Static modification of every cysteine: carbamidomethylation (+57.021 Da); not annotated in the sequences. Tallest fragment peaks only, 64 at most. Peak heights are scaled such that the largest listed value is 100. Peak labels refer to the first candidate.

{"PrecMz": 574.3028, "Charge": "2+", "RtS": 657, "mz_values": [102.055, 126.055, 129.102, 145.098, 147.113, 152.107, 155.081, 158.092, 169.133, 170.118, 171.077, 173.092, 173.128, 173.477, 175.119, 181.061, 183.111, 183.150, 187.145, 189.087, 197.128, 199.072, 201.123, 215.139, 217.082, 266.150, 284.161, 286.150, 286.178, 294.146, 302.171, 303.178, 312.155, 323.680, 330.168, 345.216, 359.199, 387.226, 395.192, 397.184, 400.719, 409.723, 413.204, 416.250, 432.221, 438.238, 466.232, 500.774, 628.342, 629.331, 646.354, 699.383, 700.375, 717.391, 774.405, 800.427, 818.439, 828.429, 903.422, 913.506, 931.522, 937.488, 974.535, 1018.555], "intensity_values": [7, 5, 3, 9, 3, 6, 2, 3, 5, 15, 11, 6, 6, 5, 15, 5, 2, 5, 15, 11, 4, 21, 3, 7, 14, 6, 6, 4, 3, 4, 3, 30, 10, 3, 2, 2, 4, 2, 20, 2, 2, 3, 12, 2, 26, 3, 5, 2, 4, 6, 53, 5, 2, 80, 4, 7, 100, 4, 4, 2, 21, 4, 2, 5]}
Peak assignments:
175.119 → y1
303.178 → y2
432.221 → y3
646.354 → y4
323.680 → y4++
717.391 → y5
359.199 → y5++
818.439 → y6
409.723 → y6++
931.522 → y7
1018.555 → y8
217.082 → b2
330.168 → b3
158.092 → y1-NH3
286.150 → y2-NH3
628.342 → y4-H2O
629.331 → y4-NH3
699.383 → y5-H2O
800.427 → y6-H2O
400.719 → y6-H2O++
913.506 → y7-H2O
500.774 → y8-H2O++
199.072 → b2-H2O
312.155 → b3-H2O
413.204 → b4-H2O
102.055 → a1
189.087 → a2
302.171 → a3
145.098 → internal TA-CO
155.081 → internal TA-H2O
173.092 → internal TA
173.128 → internal SL-CO
183.111 → internal SL-H2O
187.145 → internal LT-CO
197.128 → internal LT-H2O
201.123 → internal SL
215.139 → internal LT
286.178 → internal AK[hydroxyisobutyryl]
387.226 → internal TAK[hydroxyisobutyryl]
Possible identities:
- ESLTAK[hydroxyisobutyryl]EQR (90%)
Mods: hydroxyisobutyrylation on K6
Cleavages seen: 8 of 8
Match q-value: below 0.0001

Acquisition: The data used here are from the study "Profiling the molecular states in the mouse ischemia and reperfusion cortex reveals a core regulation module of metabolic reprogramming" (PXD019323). The sample was prepared from Mus musculus. Digestion protease: trypsin. Spectra were recorded on Q Exactive Plus using HCD fragmentation.